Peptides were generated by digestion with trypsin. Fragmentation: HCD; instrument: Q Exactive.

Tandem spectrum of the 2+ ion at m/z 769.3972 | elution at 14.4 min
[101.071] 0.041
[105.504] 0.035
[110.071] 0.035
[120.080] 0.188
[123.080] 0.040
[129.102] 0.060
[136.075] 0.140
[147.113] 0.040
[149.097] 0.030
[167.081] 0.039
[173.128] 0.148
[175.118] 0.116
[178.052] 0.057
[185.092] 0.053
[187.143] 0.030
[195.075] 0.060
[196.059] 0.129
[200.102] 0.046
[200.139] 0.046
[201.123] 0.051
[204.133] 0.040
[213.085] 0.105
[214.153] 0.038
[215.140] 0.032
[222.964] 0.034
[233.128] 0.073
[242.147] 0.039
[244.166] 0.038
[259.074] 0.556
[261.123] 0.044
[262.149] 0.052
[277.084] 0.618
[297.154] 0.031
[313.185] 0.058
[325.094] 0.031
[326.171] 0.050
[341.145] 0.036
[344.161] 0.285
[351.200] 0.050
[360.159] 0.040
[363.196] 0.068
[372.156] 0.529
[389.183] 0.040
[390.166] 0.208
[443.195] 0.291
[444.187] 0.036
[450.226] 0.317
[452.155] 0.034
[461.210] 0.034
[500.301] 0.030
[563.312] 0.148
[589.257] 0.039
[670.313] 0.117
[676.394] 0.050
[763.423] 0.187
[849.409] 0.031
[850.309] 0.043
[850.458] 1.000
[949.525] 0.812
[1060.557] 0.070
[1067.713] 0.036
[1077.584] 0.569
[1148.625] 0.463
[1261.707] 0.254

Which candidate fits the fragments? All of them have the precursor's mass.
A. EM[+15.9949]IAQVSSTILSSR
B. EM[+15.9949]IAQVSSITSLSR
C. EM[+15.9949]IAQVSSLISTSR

Option: C; peptide: EM[+15.9949]IAQVSSLISTSR.

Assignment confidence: secure, 99%
Matched peaks:
101.071 → immonium Q
173.128 → int SL-CO
175.118 → y1
200.102 → int AQ
201.123 → int SL
213.085 → b2-CH4SO
233.128 → int M[+15.9949]I-CO
259.074 → b2-H2O
261.123 → int M[+15.9949]I
262.149 → y2
277.084 → b2
313.185 → int IAQ
326.171 → b3-CH4SO
363.196 → y3
372.156 → b3-H2O
390.166 → b3
443.195 → b4-H2O
450.226 → y4
461.210 → b4
563.312 → y5
589.257 → b5
670.313 → b6-H2O
676.394 → y6
763.423 → y7
850.458 → y8
949.525 → y9
1060.557 → y10-NH3
1077.584 → y10
1148.625 → y11
1261.707 → y12